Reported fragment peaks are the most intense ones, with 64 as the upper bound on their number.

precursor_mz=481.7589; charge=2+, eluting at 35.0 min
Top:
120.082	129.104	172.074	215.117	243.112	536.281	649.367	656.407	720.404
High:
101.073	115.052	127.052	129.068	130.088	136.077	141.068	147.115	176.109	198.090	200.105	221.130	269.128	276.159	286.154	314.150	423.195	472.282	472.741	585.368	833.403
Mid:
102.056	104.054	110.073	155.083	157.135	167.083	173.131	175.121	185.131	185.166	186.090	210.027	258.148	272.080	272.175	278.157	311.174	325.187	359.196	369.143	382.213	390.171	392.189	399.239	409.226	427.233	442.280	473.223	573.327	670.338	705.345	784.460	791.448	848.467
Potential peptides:
1. GGGAALLM(ox)EK 99%
PTMs: oxidation on M8
Explained intensity: 73%
Backbone bonds with an ion: 8 of 9
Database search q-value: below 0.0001
Residues whose order the peaks leave open: none
Labelled peaks:
101.073 → internal GA-CO
102.056 → imm(E)
104.054 → imm(M)
115.052 → b2
129.068 → internal GA
129.104 → y1-H2O
130.088 → y1-NH3
147.115 → y1
157.135 → internal AL-CO
172.074 → b3
185.131 → internal AL
186.090 → internal GGA
200.105 → internal GAA
215.117 → a4
243.112 → b4
258.148 → y2-H2O
276.159 → y2
286.154 → a5
314.150 → b5
325.187 → y5 2+
359.196 → y3-CH4SO
390.171 → internal LM(ox)E
399.239 → a6
409.226 → b6-H2O
423.195 → y3
427.233 → b6
472.282 → y4-CH4SO
536.281 → y4
585.368 → y5-CH4SO
649.367 → y5
656.407 → y6-CH4SO
720.404 → y6
784.460 → y8-CH4SO
791.448 → y7
848.467 → y8

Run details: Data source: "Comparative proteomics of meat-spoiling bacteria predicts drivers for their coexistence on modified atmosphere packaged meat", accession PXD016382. Conditions of this sample: material: bacterial cells; medium: meat simulation medium; time: exponential growth phase. Digestion was done with trypsin. Instrument: Q Exactive HF-X; fragmentation: HCD.